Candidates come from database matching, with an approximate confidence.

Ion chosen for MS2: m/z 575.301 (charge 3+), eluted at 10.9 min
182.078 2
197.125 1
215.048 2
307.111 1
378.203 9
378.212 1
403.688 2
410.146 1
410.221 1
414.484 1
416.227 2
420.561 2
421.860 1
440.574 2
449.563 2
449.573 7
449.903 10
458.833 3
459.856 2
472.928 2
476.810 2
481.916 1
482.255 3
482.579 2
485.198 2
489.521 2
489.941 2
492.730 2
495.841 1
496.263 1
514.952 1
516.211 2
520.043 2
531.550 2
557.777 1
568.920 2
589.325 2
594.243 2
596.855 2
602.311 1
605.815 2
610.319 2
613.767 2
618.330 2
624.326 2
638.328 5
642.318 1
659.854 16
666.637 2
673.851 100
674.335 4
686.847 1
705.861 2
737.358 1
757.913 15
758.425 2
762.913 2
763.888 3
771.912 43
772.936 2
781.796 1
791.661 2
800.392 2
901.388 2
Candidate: RKGNYSERVGAGAPVY
Conf.: fairly high
Mods: none | Intensity explained: 54% | Bond coverage: 4 of 15 | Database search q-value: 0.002 | Precursor neutral mass: 1722.881 Da
Marked peaks: 182.078 -> y1 | 378.203 -> y3 | 496.263 -> b8^2 | 638.328 -> b12^2 | 673.851 -> b13^2 | 771.912 -> b15^2 | 602.311 -> b5-NH3 | 762.913 -> b15-H2O^2

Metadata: Organism(s): Mus musculus. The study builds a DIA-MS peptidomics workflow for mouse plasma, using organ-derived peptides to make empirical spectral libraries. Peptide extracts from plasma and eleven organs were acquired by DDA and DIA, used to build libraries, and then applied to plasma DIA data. Sample conditions: material: kidney; extract: endogenous peptide extract. Proteolytic digestion was not part of the sample preparation. Source instrument: timsTOF HT.